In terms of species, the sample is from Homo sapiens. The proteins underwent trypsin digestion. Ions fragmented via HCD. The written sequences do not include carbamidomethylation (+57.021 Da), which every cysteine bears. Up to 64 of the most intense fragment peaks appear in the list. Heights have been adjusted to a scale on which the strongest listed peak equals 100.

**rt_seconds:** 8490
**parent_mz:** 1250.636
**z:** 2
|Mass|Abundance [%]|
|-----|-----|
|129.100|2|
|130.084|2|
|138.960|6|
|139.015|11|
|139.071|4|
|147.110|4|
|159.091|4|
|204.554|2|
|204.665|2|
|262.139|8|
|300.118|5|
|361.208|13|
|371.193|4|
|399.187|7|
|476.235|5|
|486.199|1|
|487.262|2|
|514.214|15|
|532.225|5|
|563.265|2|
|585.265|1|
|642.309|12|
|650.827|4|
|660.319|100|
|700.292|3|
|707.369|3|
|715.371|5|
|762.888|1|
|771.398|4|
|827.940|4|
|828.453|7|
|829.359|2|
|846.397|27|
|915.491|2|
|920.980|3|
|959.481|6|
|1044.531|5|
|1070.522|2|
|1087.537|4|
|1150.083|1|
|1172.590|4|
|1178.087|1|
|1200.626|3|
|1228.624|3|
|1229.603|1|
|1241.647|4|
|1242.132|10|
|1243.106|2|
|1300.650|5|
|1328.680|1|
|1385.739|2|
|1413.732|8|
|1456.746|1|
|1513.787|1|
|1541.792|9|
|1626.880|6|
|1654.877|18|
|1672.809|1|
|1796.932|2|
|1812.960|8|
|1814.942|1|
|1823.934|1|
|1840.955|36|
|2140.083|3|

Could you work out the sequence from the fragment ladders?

The neutral mass calculated from the precursor m/z 1250.636 and charge 2+ is 2499.257 Da.

y ladder, starting at 19.018 for water plus a proton, read from the C-terminus:
y1 147.110: +128.092 = K
y2 262.139: +115.029 = D
y3 361.208: +99.069 = V
y4 476.235: +115.027 = D
y5 563.265: +87.030 = S
y6 660.319: +97.054 = P
y7 846.397: +186.078 = W
y8 959.481: +113.084 = L/I
y9 1087.537: +128.056 = Q
y10 1200.626: +113.089 = L/I
y11 1328.680: +128.054 = Q
y12 1456.746: +128.066 = Q
y14 1672.809: +216.063 = maybe D + T, or E + S; order not shown
Whole peptide (MH+) minus the last y ion: 827.46 = residues left unassigned

Beginning at a proton (1.007), read the b ions from the N-terminus:
b? 487.262: +486.255 = residues left unassigned
b? 715.371: +228.109 = maybe D + L/I, or E + V, or M + P; order not shown
b? 828.453: +113.082 = L/I
b? 915.491: +87.038 = S
b? 1044.531: +129.040 = E
b? 1172.590: +128.059 = Q
b? 1300.650: +128.060 = Q
b? 1413.732: +113.082 = L/I
b? 1541.792: +128.060 = Q
b? 1654.877: +113.085 = L/I
b? 1840.955: +186.078 = W

Putting the steps together: (486.255 Da)(228.109 Da)LSEQQLQLWPSDVDK. This is not a full sequence. Any L could be I.

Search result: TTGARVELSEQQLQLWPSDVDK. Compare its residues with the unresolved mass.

The gap of 486.255 is TTGAR, calculated 486.255.
The gap of 228.109 is VE, calculated 228.111.
Its calculated mass is 2499.261 Da, and the precursor gives 2499.257.

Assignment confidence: 99%
Fragment ions: 130.084 -> y1-NH3; 147.110 -> y1; 159.091 -> imm(W); 262.139 -> y2; 300.118 -> internal PSD; 361.208 -> y3; 399.187 -> internal PSDV; 476.235 -> y4; 486.199 -> internal WPSD; 487.262 -> b5; 514.214 -> internal PSDVD; 563.265 -> y5; 642.309 -> y6-H2O; 650.827 -> b12^2; 660.319 -> y6; 707.369 -> b13^2; 715.371 -> b7; 762.888 -> b14-NH3^2; 771.398 -> b14^2; 827.940 -> b15^2; 828.453 -> b8; 846.397 -> y7; 915.491 -> b9; 920.980 -> b16^2; 959.481 -> y8; 1044.531 -> b10; 1087.537 -> y9; 1172.590 -> b11; 1200.626 -> y10; 1242.132 -> precursor-NH3^2; 1300.650 -> b12; 1328.680 -> y11; 1385.739 -> a13; 1413.732 -> b13; 1456.746 -> y12; 1513.787 -> a14; 1541.792 -> b14; 1626.880 -> a15; 1654.877 -> b15; 1672.809 -> y14; 1812.960 -> a16; 1823.934 -> b16-NH3; 1840.955 -> b16